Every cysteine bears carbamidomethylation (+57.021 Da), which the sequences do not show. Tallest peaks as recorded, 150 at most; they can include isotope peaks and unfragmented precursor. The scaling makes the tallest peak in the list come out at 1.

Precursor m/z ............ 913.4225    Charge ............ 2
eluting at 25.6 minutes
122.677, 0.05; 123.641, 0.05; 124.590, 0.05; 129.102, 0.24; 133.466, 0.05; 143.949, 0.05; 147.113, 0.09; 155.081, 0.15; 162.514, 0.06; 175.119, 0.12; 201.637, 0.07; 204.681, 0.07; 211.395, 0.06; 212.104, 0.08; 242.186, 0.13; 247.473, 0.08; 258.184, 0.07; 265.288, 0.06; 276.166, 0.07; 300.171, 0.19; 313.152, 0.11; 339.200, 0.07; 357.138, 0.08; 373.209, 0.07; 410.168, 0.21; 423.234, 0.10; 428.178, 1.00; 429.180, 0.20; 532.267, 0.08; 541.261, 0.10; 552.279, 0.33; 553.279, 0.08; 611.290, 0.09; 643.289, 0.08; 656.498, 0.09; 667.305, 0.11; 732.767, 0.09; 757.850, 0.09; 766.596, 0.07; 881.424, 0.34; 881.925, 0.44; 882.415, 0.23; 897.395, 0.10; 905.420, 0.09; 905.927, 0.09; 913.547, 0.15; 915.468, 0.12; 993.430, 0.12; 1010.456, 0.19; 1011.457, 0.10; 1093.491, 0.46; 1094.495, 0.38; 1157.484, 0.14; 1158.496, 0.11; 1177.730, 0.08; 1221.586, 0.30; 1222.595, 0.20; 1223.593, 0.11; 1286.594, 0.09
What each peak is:
428.178 → b5
1093.491 → y9-64
881.925 → prec-64^2 iso1
1094.495 → y9-64 iso1
881.424 → prec-64^2
552.279 → y4
1221.586 → y10-64
410.168 → b5-18
1222.595 → y10-64 iso1
429.180 → b5 iso1
1010.456 → y8
155.081 → b2
1157.484 → y9
242.186 → IK internal
175.119 → y1
993.430 → y8-17
313.152 → b4
1223.593 → y10-64 iso2
667.305 → y5
1158.496 → y9 iso1
423.234 → y3
541.261 → b6
1011.457 → y8 iso1
553.279 → y4 iso1
212.104 → b3
643.289 → y10^2
276.166 → y2
Best hit: [Delta:H(2)C(2)]-AGGTDIKM[Oxidation]QNTDEFTR [very likely, 90%]
PTMs: an acetaldehyde adduct on the N-terminus and oxidation on M8
Calculated mass: 1824.8312 Da
Mass error: -0.4 ppm
Precursor neutral mass: 1824.830 Da

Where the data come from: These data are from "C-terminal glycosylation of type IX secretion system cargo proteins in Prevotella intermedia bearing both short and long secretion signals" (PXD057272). The sample analysed here came from Prevotella intermedia ATCC 25611 = DSM 20706. The proteins were cleaved with trypsin. Note that the instrument was Orbitrap Fusion Lumos.